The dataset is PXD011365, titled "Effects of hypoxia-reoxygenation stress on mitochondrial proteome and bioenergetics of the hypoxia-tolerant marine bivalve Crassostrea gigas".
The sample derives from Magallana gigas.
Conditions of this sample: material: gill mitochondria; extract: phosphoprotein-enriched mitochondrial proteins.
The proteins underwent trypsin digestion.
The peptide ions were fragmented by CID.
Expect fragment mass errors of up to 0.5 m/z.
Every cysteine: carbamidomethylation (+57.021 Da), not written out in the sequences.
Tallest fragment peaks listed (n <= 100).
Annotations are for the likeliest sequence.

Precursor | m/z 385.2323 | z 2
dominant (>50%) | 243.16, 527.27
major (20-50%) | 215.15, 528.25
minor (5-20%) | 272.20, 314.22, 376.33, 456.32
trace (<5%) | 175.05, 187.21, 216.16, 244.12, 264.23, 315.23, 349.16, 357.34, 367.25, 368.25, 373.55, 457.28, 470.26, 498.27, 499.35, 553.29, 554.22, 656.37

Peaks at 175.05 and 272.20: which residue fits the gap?
The match is proline (P): gap 97.15, residue mass 97.05.

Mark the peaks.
[(175.05, "y1"), (272.20, "y2"), (456.32, "y4"), (527.27, "y5"), (656.37, "y6"), (243.16, "b2"), (314.22, "b3"), (498.27, "b5"), (215.15, "a2"), (376.33, "parent-H2O++"), (457.28, "y4 isotope"), (499.35, "b5 isotope"), (528.25, "y5 isotope")]

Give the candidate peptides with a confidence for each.
LEAAIPR (almost certain)

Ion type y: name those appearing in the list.
y1, y2, y4, y5 and y6.

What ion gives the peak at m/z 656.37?
The ion y6 accounts for m/z 656.37: the last 6 residues (EAAIPR), charge 1+.